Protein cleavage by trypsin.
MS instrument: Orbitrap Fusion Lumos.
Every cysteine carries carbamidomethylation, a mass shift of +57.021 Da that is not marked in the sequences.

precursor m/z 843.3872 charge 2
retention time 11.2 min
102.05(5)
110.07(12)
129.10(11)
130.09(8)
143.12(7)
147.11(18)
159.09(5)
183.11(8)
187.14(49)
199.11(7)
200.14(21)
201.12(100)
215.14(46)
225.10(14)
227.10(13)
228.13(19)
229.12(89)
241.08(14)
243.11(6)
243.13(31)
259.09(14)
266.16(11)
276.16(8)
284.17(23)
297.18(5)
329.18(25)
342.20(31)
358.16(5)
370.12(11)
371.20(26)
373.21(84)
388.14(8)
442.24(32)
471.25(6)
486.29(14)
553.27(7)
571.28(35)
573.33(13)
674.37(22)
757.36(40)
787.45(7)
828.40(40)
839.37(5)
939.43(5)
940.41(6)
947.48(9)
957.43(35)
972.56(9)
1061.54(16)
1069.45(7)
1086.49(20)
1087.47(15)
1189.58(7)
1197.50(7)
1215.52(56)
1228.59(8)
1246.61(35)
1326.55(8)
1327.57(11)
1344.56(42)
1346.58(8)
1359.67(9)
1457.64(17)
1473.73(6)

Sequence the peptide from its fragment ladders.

Taking the precursor at m/z 843.3872 with its charge of 2+, we get a neutral mass of 1684.760 Da.

Here is the y series, read from the C-terminus and starting from water plus a proton (19.018):
y1 147.11: +128.09 = K
y2 284.17: +137.06 = H
y3 371.20: +87.03 = S
y4 442.24: +71.04 = A
y5 571.28: +129.04 = E
y6 757.36: +186.08 = W
y7 828.40: +71.04 = A
y8 957.43: +129.03 = E
y9 1086.49: +129.06 = E
y10 1215.52: +129.03 = E
y11 1344.56: +129.04 = E
y12 1457.64: +113.08 = L/I
From the end of the y ladder to the whole peptide (MH+): 228.13 = possibly D + L/I, or E + V (order not shown)

Starting from a proton (1.007), the b series reads from the N-terminus:
b2 229.12: +228.11 = possibly D + L/I, or E + V, or M + P (order not shown)
b3 342.20: +113.08 = L/I
b4 471.25: +129.05 = E

That gives {228.11}LEEEEAWEASHK; these steps do not settle the rest. L is written for L/I.

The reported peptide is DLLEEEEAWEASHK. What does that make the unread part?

Gap 228.11 -> DL (228.111)
Total: 1684.758 Da calculated, 1684.760 Da from the precursor.

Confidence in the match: almost certain, 99%
Ion assignments: 201.12: a2 | 229.12: b2 | 1215.52: y10 | 215.14: internal-LE-CO | 1344.56: y11 | 757.36: y6 | 828.40: y7 | 571.28: y5 | 957.43: y8 | 442.24: y4 | 243.13: internal-LE | 342.20: b3 | 371.20: y3 | 284.17: y2 | 1086.49: y9 | 147.11: y1 | 1457.64: y12 | 259.09: internal-EE | 225.10: internal-SH | 241.08: internal-EE-H2O | 110.07: imm(H) | 129.10: y1-H2O | 266.16: y2-H2O | 370.12: internal-EEE-H2O | 388.14: internal-EEE | 130.09: y1-NH3 | 1326.55: y11-H2O | 1197.50: y10-H2O | 1069.45: y9-NH3 | 553.27: y5-H2O | 471.25: b4 | 940.41: y8-NH3 | 159.09: imm(W) | 939.43: y8-H2O | 102.05: imm(E)